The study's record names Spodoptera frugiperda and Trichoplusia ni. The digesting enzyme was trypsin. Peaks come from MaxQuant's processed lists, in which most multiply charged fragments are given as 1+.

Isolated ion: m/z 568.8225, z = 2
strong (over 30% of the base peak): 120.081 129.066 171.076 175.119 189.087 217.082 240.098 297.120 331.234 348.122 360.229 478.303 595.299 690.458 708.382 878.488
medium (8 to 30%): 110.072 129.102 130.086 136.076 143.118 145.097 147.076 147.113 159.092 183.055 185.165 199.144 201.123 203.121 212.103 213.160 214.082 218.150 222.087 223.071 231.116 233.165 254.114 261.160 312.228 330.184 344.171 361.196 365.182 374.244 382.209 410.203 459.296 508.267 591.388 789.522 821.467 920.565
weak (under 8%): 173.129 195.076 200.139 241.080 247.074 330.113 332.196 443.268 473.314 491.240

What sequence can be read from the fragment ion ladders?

The precursor at m/z 568.8225, charge 2+, has a neutral mass of 1135.630 Da.

y fragments, read from the C-terminus, starting with one water and one proton (19.018):
y1 147.113: +128.095 = K
y2 218.150: +71.037 = A
y3 331.234: +113.084 = L/I
y4 478.303: +147.069 = F
y5 591.388: +113.085 = L/I
y6 690.458: +99.070 = V
y7 789.522: +99.064 = V
y8 920.565: +131.043 = M
Final y -> MH+: 216.07 = tentatively D + T, or E + S, order unknown

For the b series, read from the N-terminus and start from a proton (1.007):
b2 217.082: +216.075 = tentatively D + T, or E + S, order unknown
b3 348.122: +131.040 = M

Result: (216.075 Da)MVVLFLAK, incomplete where a mass is shown. L is written for L/I.

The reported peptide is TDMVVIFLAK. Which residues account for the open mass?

216.075: TD, 216.075 by calculation
Total: 1135.631 Da calculated, 1135.630 Da from the precursor.

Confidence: 99%
Annotated peaks: 120.081 (imm. F) | 129.102 (y1-H2O) | 130.086 (y1-NH3) | 147.113 (y1) | 189.087 (a2) | 200.139 (y2-H2O) | 201.123 (y2-NH3) | 217.082 (b2) | 218.150 (y2) | 312.228 (VVI internal) | 330.113 (b3-H2O) | 330.184 (MVV internal) | 331.234 (y3) | 332.196 (FLA internal) | 348.122 (b3) | 360.229 (VIF internal) | 374.244 (IFL internal) | 443.268 (MVVI internal) | 459.296 (VVIF internal) | 473.314 (VIFL internal) | 478.303 (y4) | 591.388 (y5) | 690.458 (y6) | 789.522 (y7) | 920.565 (y8)